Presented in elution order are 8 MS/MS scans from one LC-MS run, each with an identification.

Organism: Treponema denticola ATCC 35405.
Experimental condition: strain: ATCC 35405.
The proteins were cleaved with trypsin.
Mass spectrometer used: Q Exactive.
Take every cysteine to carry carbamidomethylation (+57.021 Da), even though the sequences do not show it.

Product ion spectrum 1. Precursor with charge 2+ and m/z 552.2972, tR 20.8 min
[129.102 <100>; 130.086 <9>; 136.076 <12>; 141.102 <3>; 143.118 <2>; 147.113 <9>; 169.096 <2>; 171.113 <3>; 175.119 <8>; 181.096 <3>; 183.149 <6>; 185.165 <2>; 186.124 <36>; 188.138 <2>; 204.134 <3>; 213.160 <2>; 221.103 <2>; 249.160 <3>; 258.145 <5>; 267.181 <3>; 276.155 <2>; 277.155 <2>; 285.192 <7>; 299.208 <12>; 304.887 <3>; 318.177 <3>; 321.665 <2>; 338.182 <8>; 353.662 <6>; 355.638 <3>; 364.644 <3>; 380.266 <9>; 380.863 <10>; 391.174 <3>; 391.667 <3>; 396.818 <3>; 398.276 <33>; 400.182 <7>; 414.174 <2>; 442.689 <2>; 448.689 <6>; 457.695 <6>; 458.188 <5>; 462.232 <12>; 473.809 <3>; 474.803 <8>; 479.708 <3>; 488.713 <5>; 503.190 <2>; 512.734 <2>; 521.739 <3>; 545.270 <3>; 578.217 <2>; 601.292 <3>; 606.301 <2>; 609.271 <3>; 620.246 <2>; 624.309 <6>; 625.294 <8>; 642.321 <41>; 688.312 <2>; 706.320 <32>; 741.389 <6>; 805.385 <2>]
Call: IGKVPM[+15.9949]GSNGK
How sure: 0.99
Mods: oxidation on M6; Mass error: -0.6 ppm; Bonds covered: 8 of 10; Protein match: Dihydrolipoyl dehydrogenase (lpdA, Q73M80); Protein's organism: Treponema denticola; Observed mass: 1102.580 Da
Ions assigned:
ion	m/z
y(1) +K	147.113
y(2) +G	204.134
y(3) +N	318.177
y(5) +GS	462.232
y(6) +M[+15.9949]	609.271
y(7) +P	706.320
y(7)²⁺	353.662
y(8) +V	805.385
b(2) +IG	171.113
b(3) +K	299.208
b(4) +V	398.276
y(1)-H2O	129.102
y(1)-NH3	130.086
y(2)-H2O	186.124
y(6)-CH4SO	545.270
y(7)-CH4SO	642.321
y(7)-H2O	688.312
y(7)-CH4SO²⁺	321.665
y(8)-CH4SO	741.389
b(4)-H2O	380.266
a(2)	143.118
internal GKV	285.192
internal PM[+15.9949]GSN	503.190

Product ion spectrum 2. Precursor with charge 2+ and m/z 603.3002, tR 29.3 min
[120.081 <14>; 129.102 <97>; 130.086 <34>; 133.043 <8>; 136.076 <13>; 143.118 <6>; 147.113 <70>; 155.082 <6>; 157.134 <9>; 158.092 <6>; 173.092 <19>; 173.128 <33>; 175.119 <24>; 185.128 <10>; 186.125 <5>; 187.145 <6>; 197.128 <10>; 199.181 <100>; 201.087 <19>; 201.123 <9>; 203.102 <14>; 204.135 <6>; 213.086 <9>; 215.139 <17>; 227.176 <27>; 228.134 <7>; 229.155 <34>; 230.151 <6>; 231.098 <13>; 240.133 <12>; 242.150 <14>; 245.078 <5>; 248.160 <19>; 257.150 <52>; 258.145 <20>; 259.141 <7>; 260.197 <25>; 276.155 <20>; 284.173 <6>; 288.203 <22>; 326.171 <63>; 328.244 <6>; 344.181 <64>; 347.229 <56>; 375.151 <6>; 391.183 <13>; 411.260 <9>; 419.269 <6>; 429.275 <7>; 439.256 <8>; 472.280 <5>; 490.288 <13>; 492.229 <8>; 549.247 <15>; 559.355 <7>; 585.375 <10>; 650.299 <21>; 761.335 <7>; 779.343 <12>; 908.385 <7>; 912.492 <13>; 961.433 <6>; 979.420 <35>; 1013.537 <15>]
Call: LIAEETGTDEK
How sure: 0.99
Mods: none; Mass error: +2.9 ppm; Bonds covered: 9 of 10; Protein match: ATP-dependent Clp protease proteolytic subunit 2 (clpP2, Q73JM9); Protein's organism: Treponema denticola; Observed mass: 1204.586 Da
Ions assigned:
ion	m/z
y(1) +K	147.113
y(2) +E	276.155
y(3) +D	391.183
y(4) +T	492.229
y(5) +G	549.247
y(6) +T	650.299
y(7) +E	779.343
y(8) +E	908.385
y(9) +A	979.420
b(2) +LI	227.176
y(1)-H2O	129.102
y(1)-NH3	130.086
y(2)-H2O	258.145
y(7)-H2O	761.335
a(2)	199.181
internal TGTD	375.151

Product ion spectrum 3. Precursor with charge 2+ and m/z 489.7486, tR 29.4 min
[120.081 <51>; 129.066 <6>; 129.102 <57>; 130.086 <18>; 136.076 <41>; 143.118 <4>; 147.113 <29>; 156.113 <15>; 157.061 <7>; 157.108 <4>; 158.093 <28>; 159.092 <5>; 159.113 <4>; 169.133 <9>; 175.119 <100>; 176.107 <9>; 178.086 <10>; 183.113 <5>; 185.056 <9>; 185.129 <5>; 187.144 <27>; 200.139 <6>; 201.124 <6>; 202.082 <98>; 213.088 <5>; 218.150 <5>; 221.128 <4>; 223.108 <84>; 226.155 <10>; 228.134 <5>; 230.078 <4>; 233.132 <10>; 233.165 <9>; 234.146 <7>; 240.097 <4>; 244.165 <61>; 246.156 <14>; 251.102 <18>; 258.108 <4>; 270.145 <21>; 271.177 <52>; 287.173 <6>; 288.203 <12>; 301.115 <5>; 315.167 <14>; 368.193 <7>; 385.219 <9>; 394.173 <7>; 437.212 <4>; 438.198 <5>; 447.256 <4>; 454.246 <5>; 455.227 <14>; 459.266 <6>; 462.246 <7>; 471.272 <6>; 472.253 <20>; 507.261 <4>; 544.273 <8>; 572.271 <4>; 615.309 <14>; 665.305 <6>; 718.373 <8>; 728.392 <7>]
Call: SYLAANDPK
How sure: 0.85
Mods: none; Mass error: +0.9 ppm; Bonds covered: 5 of 8; Protein match: Membrane protein, putative (TDE_0930, Q73P69); Protein's organism: Treponema denticola; Observed mass: 977.483 Da
Ions assigned:
ion	m/z
y(1) +K	147.113
y(2) +P	244.165
y(5) +AND	544.273
y(6) +A	615.309
y(7) +L	728.392
b(2) +SY	251.102
y(1)-H2O	129.102
y(1)-NH3	130.086
y(2)-H2O	226.155
y(4)-H2O	455.227
a(2)	223.108
internal AND	301.115
Y immonium	136.076

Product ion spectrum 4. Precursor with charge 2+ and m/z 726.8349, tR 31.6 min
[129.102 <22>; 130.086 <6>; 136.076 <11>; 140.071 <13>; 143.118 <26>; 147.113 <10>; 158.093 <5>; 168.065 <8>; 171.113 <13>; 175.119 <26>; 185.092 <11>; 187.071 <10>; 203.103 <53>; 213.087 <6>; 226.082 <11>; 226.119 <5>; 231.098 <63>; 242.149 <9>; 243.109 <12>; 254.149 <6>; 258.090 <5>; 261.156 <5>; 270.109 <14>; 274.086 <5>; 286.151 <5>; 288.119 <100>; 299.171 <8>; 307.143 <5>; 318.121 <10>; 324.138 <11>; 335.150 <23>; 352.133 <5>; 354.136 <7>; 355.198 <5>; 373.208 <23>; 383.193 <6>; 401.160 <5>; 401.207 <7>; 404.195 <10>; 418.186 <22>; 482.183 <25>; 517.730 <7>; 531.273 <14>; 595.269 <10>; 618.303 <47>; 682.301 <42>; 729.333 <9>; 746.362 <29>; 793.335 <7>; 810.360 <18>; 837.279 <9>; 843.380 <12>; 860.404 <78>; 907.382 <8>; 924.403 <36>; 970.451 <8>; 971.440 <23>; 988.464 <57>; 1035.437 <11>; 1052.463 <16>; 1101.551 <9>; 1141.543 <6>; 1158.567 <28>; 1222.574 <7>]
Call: TEGLQNQSIM[+15.9949]CR
How sure: 0.99
Mods: oxidation on M10; Mass error: +3.8 ppm; Bonds covered: 10 of 11; Protein match: prolyl oligopeptidase (TDE_1195, Q73NF8); Protein's organism: Treponema denticola; Observed mass: 1451.655 Da
Ions assigned:
ion	m/z
y(1) +R	175.119
y(2) +C	335.150
y(3) +M[+15.9949]	482.183
y(4) +I	595.269
y(5) +S	682.301
y(6) +Q	810.360
y(7) +N	924.403
y(8) +Q	1052.463
y(10) +GL	1222.574
b(2) +TE	231.098
b(3) +G	288.119
b(4) +L	401.207
y(1)-NH3	158.093
y(2)-NH3	318.121
y(3)-CH4SO	418.186
y(4)-CH4SO	531.273
y(5)-CH4SO	618.303
y(6)-CH4SO	746.362
y(6)-NH3	793.335
y(7)-CH4SO	860.404
y(7)-NH3	907.382
y(8)-CH4SO	988.464
y(8)-NH3	1035.437
y(8)-H2O²⁺	517.730
y(9)-CH4SO	1101.551
y(10)-CH4SO	1158.567
b(2)-H2O	213.087
b(3)-H2O	270.109
b(4)-H2O	383.193
a(2)	203.103
a(4)	373.208
internal GL-CO	143.118
internal GL	171.113
internal EG	187.071
internal LQ	242.149
internal QN	243.109
internal GLQ	299.171

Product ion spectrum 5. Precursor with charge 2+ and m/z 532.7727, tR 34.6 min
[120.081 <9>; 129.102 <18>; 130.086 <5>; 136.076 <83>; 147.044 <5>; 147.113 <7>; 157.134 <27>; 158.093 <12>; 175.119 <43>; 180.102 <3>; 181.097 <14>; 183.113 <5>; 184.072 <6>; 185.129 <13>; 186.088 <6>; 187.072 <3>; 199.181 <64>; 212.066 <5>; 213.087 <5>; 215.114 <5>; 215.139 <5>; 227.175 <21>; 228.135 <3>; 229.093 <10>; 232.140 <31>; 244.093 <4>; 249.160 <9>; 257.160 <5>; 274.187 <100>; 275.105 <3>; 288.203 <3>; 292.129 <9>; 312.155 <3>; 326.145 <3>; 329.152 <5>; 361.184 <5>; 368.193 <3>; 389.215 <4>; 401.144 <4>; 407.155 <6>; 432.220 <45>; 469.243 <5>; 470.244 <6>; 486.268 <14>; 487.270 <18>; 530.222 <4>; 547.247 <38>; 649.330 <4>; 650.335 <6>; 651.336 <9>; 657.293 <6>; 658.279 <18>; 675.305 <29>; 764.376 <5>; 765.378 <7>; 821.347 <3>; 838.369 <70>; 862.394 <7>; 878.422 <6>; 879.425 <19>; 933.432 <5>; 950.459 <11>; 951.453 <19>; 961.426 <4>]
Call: ILYQDAEGR
How sure: 0.99
Mods: none; Mass error: +1.0 ppm; Bonds covered: 8 of 8; Protein match: Urocanate hydratase (hutU, Q73JG9); Protein's organism: Treponema denticola; Observed mass: 1063.531 Da
Ions assigned:
ion	m/z
y(1) +R	175.119
y(2) +G	232.140
y(3) +E	361.184
y(4) +A	432.220
y(5) +D	547.247
y(6) +Q	675.305
y(7) +Y	838.369
y(8) +L	951.453
b(2) +IL	227.175
y(1)-NH3	158.093
y(2)-NH3	215.114
y(5)-NH3	530.222
y(6)-H2O	657.293
y(6)-NH3	658.279
y(6)-H2O²⁺	329.152
y(7)-NH3	821.347
a(2)	199.181
internal DA	187.072
internal QD	244.093
internal YQ	292.129
internal YQD	407.155
Y immonium	136.076

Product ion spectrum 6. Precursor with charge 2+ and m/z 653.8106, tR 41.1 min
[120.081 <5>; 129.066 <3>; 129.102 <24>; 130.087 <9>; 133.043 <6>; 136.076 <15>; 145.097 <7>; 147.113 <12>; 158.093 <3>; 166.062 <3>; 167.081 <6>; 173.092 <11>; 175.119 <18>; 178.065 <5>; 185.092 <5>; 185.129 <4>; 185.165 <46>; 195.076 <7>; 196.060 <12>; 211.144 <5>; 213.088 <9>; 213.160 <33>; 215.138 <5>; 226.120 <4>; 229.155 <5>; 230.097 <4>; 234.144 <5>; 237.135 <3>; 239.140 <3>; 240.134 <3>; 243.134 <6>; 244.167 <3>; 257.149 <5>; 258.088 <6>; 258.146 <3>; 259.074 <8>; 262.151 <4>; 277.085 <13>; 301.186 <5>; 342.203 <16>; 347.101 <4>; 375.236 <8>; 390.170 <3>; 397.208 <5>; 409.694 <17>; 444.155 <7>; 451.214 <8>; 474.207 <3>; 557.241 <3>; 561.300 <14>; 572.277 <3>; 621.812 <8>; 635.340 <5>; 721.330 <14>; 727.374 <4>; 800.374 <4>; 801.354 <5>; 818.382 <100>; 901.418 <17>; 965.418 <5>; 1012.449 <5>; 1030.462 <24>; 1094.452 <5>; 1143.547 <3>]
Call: VLEM[+15.9949]PCGELSR
How sure: 0.99
Mods: oxidation on M4; Mass error: +0.7 ppm; Bonds covered: 8 of 10; Protein match: Arginine deiminase (arcA, Q73QJ2); Protein's organism: Treponema denticola; Observed mass: 1305.607 Da
Ions assigned:
ion	m/z
y(1) +R	175.119
y(2) +S	262.151
y(3) +L	375.236
y(5) +GE	561.300
y(6) +C	721.330
y(7) +P	818.382
y(7)²⁺	409.694
y(8) +M[+15.9949]	965.418
y(9) +E	1094.452
b(2) +VL	213.160
b(3) +E	342.203
y(1)-NH3	158.093
y(7)-H2O	800.374
y(7)-NH3	801.354
y(8)-CH4SO	901.418
y(8)-H2O²⁺	474.207
y(9)-CH4SO	1030.462
y(10)-CH4SO	1143.547
a(2)	185.165
prec-CH4SO²⁺	621.812
internal LE-CO	215.138
internal PC-CO	230.097
internal LE	243.134
internal PC	258.088
internal EM[+15.9949]-H2O	259.074
internal EM[+15.9949]	277.085
internal CGE	347.101
internal LEM[+15.9949]	390.170
internal PCGE	444.155
internal PCGEL	557.241
C(cam) immonium	133.043

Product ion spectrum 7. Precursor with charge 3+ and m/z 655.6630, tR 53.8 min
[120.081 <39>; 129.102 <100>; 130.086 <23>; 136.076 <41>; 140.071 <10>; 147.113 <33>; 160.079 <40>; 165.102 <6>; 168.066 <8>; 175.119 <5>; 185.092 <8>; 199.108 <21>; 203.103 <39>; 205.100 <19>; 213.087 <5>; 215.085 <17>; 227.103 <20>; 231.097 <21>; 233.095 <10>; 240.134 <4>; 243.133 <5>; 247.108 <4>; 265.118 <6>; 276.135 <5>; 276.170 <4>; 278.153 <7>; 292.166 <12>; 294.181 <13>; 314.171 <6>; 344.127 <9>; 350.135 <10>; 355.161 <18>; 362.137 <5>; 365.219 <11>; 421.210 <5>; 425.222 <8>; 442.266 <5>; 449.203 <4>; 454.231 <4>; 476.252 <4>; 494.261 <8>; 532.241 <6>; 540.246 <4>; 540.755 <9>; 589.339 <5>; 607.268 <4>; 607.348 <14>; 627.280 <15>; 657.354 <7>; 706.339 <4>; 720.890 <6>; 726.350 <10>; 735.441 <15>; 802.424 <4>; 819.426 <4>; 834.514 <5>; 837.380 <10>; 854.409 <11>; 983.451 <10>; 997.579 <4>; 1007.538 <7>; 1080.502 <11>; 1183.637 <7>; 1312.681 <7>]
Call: MTEYKEGEYVKLEAFK
How sure: 0.99
Mods: none; Mass error: +3.6 ppm; Bonds covered: 13 of 15; Protein match: Peptide ABC transporter, peptide-binding protein OppA (oppA, Q73NT1); Protein's organism: Treponema denticola; Observed mass: 1963.967 Da
Ions assigned:
ion	m/z
y(1) +K	147.113
y(2) +F	294.181
y(3) +A	365.219
y(4) +E	494.261
y(5) +L	607.348
y(6) +K	735.441
y(7) +V	834.514
y(8) +Y	997.579
y(10) +GE	1183.637
y(11) +E	1312.681
y(12)²⁺ +K	720.890
y(13)²⁺ +Y	802.424
b(2) +MT	233.095
b(3) +E	362.137
y(1)-H2O	129.102
y(1)-NH3	130.086
y(2)-H2O	276.170
y(4)-H2O	476.252
y(5)-H2O	589.339
b(2)-H2O	215.085
b(3)-H2O	344.127
a(2)	205.100
internal LEA	314.171
internal GEY	350.135
internal EYK	421.210
internal KLEA	442.266
internal GEYV	449.203
F immonium	120.081
Y immonium	136.076

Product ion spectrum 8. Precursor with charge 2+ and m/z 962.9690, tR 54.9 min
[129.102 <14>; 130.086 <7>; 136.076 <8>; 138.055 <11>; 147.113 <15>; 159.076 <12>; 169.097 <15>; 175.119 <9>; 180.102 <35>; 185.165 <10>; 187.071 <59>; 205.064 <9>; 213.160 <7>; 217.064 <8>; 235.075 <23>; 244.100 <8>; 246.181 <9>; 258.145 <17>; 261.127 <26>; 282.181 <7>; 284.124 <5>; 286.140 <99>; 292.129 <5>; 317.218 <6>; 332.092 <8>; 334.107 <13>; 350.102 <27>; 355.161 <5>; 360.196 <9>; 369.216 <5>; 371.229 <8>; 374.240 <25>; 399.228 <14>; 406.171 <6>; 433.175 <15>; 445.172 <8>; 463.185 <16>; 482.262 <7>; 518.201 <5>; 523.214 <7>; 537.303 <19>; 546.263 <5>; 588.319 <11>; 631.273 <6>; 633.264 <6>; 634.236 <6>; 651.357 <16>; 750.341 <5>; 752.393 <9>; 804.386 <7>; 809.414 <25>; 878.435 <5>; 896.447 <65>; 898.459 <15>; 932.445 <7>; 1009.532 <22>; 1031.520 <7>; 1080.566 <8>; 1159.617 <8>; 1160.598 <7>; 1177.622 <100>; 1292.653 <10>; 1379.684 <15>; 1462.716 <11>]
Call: GEVIM[+15.9949]SDPAISGTNYGAVK
How sure: 0.99
Mods: oxidation on M5; Mass error: -0.7 ppm; Bonds covered: 16 of 18; Protein match: ABC transporter, periplasmic substrate-binding protein (TDE_0386, Q73QQ7); Protein's organism: Treponema denticola; Observed mass: 1923.923 Da
Ions assigned:
ion	m/z
y(1) +K	147.113
y(2) +V	246.181
y(3) +A	317.218
y(4) +G	374.240
y(5) +Y	537.303
y(7) +TN	752.393
y(8) +G	809.414
y(9) +S	896.447
y(10) +I	1009.532
y(11) +A	1080.566
y(12) +P	1177.622
y(13) +D	1292.653
y(14) +S	1379.684
b(2) +GE	187.071
b(3) +V	286.140
b(4) +I	399.228
b(5) +M[+15.9949]	546.263
y(1)-H2O	129.102
y(1)-NH3	130.086
y(9)-H2O	878.435
y(12)-H2O	1159.617
y(12)-NH3	1160.598
y(15)-CH4SO	1462.716
b(5)-CH4SO	482.262
a(2)	159.076
a(3)	258.145
a(4)	371.229
internal PA	169.097
internal VI-CO	185.165
internal VI	213.160
internal M[+15.9949]S-H2O	217.064
internal M[+15.9949]S	235.075
internal IM[+15.9949]	261.127
internal PAI	282.181
internal DPA	284.124
internal YGA	292.129
internal M[+15.9949]SD-H2O	332.092
internal M[+15.9949]SD	350.102
internal VIM[+15.9949]	360.196
internal PAIS	369.216
internal NYGA	406.171
internal IM[+15.9949]SD	463.185
Y immonium	136.076